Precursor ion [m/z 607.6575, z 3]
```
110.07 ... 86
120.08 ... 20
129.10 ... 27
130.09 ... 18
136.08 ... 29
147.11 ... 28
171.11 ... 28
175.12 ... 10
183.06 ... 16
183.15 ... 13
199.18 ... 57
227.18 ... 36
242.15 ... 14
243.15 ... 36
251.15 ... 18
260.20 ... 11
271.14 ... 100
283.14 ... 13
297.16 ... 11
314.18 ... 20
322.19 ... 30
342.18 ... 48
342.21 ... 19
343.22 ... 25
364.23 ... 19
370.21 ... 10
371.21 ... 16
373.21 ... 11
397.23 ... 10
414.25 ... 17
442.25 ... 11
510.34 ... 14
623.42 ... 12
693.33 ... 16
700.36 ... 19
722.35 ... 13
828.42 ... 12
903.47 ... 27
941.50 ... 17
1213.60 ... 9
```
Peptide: LAHPTSDM(+15.99)DTLIHLLK
Probability correct: 90%
Modifications: oxidation on M8; Elemental formula: C80H133N21O25S; Calculated monoisotopic mass: 1819.9502 Da; Backbone bonds with an ion: 6 of 15; Order not fixed by the main ion series: L1-H3, P4-D7, M8-L11, H13-L14
Assigned peaks:
```
110.07 ... 86 "imm. H"
120.08 ... 20 "unassigned"
129.10 ... 27 "y1-H2O"
130.09 ... 18 "y1-NH3"
136.08 ... 29 "unassigned"
147.11 ... 28 "y1"
171.11 ... 28 "unassigned"
175.12 ... 10 "unassigned"
183.06 ... 16 "unassigned"
183.15 ... 13 "unassigned"
199.18 ... 57 "unassigned"
227.18 ... 36 "unassigned"
242.15 ... 14 "unassigned"
243.15 ... 36 "unassigned"
251.15 ... 18 "unassigned"
260.20 ... 11 "y2"
271.14 ... 100 "unassigned"
283.14 ... 13 "unassigned"
297.16 ... 11 "unassigned"
314.18 ... 20 "unassigned"
322.19 ... 30 "b3"
342.18 ... 48 "unassigned"
342.21 ... 19 "unassigned"
343.22 ... 25 "unassigned"
364.23 ... 19 "int. LIH"
370.21 ... 10 "unassigned"
371.21 ... 16 "unassigned"
373.21 ... 11 "unassigned"
397.23 ... 10 "unassigned"
414.25 ... 17 "unassigned"
442.25 ... 11 "unassigned"
510.34 ... 14 "y4"
623.42 ... 12 "y5"
693.33 ... 16 "unassigned"
700.36 ... 19 "unassigned"
722.35 ... 13 "b7"
828.42 ... 12 "unassigned"
903.47 ... 27 "unassigned"
941.50 ... 17 "unassigned"
1213.60 ... 9 "unassigned"
```

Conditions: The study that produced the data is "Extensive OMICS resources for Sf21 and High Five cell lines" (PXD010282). The study's record names Spodoptera frugiperda and Trichoplusia ni. Conditions of this sample: strain: Sf21; material: cells; extract: tryptic peptides, high pH reversed-phase prefractionated; method: MaxQuant Andromeda peak list, HCD FTMS. Digest: trypsin. These are deconvoluted peaks, so an ion of higher charge, the precursor included, can appear at its 1+ m/z.